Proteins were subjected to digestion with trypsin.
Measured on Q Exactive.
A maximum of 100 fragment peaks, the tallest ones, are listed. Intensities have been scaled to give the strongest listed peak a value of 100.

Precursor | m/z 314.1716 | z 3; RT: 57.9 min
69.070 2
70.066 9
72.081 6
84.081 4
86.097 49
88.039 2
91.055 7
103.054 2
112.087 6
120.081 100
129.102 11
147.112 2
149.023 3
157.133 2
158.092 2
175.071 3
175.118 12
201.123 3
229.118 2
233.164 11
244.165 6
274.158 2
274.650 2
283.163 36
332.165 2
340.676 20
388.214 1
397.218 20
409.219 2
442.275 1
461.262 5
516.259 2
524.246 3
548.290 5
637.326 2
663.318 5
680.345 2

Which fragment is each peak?
y1 +R	175.12
y4²⁺ +SFR	283.16
y5 +D	680.35
y5²⁺	340.68
y6²⁺ +I	397.22
y1-NH3	158.09
y3-NH3	461.26
y4-NH3	548.29
y4-H2O²⁺	274.16
y4-NH3²⁺	274.65
y5-NH3	663.32
y5-NH3²⁺	332.17
y6-H2O²⁺	388.21
a2	233.16
ID-CO internal	201.12
ID internal	229.12
immonium L/I	86.10
immonium D	88.04
immonium R-NH3	112.09
immonium F	120.08

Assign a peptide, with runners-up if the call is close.
- FIDSFRR, probability 99%

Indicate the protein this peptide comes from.
High-affinity glutamine permease (GNP1, P48813), residues 80 to 86.

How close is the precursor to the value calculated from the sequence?
Theoretical m/z = 314.1715, thus error = +0.3 ppm.

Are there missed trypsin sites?
Missed cleavages: 1; C-terminal to R6.

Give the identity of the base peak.
The signal at m/z 120.081 is annotated immonium F: the immonium ion of phenylalanine.